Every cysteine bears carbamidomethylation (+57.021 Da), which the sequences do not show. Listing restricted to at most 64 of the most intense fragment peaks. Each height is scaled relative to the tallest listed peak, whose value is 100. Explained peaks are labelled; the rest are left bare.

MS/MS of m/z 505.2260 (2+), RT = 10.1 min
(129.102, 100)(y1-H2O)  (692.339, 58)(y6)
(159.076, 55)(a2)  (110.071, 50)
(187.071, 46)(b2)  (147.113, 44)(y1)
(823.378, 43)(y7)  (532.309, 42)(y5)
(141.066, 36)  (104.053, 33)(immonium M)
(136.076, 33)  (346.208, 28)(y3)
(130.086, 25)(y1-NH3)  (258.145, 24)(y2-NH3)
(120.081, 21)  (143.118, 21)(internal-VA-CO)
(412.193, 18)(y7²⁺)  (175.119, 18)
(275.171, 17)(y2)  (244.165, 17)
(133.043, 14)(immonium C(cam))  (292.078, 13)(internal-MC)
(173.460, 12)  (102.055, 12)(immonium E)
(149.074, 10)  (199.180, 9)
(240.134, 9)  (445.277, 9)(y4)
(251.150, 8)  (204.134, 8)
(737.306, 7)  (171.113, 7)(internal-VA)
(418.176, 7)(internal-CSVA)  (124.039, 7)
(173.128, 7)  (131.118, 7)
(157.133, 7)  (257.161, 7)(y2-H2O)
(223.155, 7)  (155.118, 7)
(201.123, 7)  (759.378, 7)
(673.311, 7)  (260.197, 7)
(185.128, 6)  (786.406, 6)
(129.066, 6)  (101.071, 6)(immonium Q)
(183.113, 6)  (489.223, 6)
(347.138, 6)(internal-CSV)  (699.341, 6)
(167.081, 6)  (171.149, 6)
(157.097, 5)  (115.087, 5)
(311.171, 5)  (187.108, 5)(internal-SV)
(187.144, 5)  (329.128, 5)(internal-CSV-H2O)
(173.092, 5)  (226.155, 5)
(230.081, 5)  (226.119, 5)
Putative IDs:
#1 GEMCSVAQK: 99%
Molecular formula: C39H68N12O15S2 | Theoretical neutral mass: 1008.4369 Da | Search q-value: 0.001 | Neutral mass: 1008.437 Da | Order not fixed by the main ion series: G1-E2

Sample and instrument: The protease used was trypsin. Fragmentation: HCD; instrument: Orbitrap Fusion.